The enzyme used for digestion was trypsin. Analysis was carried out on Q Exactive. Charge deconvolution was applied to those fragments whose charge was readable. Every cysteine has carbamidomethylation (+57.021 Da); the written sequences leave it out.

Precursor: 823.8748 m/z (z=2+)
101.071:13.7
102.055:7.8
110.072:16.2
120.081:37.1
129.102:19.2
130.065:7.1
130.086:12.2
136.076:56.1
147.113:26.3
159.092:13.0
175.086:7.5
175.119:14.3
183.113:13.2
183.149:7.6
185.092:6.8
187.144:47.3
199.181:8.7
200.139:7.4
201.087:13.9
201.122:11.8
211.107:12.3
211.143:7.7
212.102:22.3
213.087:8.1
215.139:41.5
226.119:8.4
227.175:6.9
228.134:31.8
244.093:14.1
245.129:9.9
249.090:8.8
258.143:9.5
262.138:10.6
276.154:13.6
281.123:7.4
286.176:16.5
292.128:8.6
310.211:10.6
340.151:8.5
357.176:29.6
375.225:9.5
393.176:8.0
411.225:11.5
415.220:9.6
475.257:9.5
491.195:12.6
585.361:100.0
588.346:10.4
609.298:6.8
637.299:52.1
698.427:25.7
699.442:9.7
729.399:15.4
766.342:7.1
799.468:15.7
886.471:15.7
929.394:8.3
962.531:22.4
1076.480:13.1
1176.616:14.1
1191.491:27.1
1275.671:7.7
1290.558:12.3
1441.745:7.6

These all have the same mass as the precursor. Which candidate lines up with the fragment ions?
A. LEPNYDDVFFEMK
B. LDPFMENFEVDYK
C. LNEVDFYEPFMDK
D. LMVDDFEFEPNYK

It's C: LNEVDFYEPFMDK. Matched ions (b and y): 1 for A, 1 for B, 11 for C and 2 for D.

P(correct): 0.99
What each peak is: y1 = 147.11 | y2 = 262.14 | y3 = 393.18 | y5 = 637.30 | y6 = 766.34 | y7 = 929.39 | y8 = 1076.48 | y9 = 1191.49 | y10 = 1290.56 | b2 = 228.13 | b3 = 357.18 | y1-H2O = 129.10 | y1-NH3 = 130.09 | b2-NH3 = 211.11 | b3-NH3 = 340.15 | a2 = 200.14 | int PFMD = 491.20 | imm(E) = 102.06 | imm(F) = 120.08 | imm(Y) = 136.08